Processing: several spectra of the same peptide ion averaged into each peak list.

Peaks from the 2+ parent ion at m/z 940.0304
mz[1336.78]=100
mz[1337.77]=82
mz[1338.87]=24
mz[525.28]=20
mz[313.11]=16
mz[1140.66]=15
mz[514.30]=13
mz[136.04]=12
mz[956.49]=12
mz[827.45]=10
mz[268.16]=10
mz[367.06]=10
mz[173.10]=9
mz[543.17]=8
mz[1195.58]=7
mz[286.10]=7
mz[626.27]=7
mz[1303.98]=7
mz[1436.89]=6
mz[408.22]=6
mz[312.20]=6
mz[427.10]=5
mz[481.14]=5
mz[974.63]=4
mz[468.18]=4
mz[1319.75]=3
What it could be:
#1 GDGTLVPVAIELSLPELR | high, 90%
Elemental formula: C84H143N21O27
Monoisotopic mass: 1878.0462 Da
Order not shown by the fragments: G1-D2, G3-V6, P7-V8, A9-I10, L12-L14, P15-R18
Fragment ions: [(173.10, "b2"), (313.11, "b4-18"), (427.10, "b5-17"), (514.30, "y4"), (525.28, "b6-18"), (543.17, "b6"), (827.45, "y7"), (956.49, "y8"), (1140.66, "y10"), (1319.75, "y12-17"), (1336.78, "y12"), (1337.77, "y12 13C")]

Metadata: Derived from Zea mays. Fragmentation used: HCD. MS2 resolution: low (0.5 m/z tolerance).